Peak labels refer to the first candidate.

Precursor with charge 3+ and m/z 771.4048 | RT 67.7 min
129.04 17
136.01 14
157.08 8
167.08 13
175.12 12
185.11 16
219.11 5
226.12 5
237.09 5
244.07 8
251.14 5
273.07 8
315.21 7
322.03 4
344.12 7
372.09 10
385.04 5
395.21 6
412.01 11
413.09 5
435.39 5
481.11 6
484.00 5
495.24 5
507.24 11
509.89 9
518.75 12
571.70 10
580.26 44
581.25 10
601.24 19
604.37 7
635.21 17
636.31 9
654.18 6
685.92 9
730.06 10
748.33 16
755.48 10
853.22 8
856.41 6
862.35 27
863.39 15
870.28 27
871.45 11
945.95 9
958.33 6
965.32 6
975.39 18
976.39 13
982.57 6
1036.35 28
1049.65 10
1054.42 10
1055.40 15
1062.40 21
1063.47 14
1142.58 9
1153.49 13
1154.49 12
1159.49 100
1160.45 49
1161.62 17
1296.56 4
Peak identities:
| m/z | ion |
|---|---|
| 175.12 | y1+ +R |
| 322.03 | y2+ +F |
| 507.24 | y4+ +NA |
| 635.21 | y5+ +Q |
| 748.33 | y6+ +L |
| 862.35 | y7+ +N |
| 975.39 | y8+ +L |
| 1062.40 | y9+ +S |
| 1159.49 | y10+ +P |
| 580.26 | y10++ |
| 856.41 | y16++ |
| 273.07 | b3+ +ASN |
| 372.09 | b4+ +V |
| 601.24 | b6+ +KT |
| 870.28 | b9+ +PGD |
| 1054.42 | b11+ +PS |
| 1153.49 | b12+ +V |
| 157.08 | y1-H2O+ |
| 958.33 | y8-NH3+ |
| 1142.58 | y10-NH3+ |
| 853.22 | b9-NH3+ |
| 518.75 | b11-H2O++ |
| 344.12 | a4+ |
| 863.39 | y7+ M+1 |
| 871.45 | b9+ M+1 |
| 976.39 | y8+ M+1 |
| 1063.47 | y9+ M+1 |
| 1154.49 | b12+ M+1 |
| 1160.45 | y10+ M+1 |
Hits: {"ASNVKTPGDPSVPSLNLQNAFR": 0.99}
Mods: none
Formula: C100H162N30O33
Error: +0.2 ppm
Share of listed intensity explained: 62%
Bond coverage: 14 of 21
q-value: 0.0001
Precursor neutral mass: 2311.193 Da
Order taken from the database: A1-N3, K5-T6, P7-D9, P10-S11, N19-A20

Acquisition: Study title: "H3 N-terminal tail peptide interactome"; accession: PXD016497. The origin of the sample is Xenopus laevis. Recorded for this sample: material: egg extract; extract: biotinylated H3.3 N-terminal tail peptide pull-down, streptavidin beads. Digestion was done with trypsin. Spectra from Orbitrap Fusion, fragmentation method HCD. MS2 resolution: low (0.5 m/z tolerance).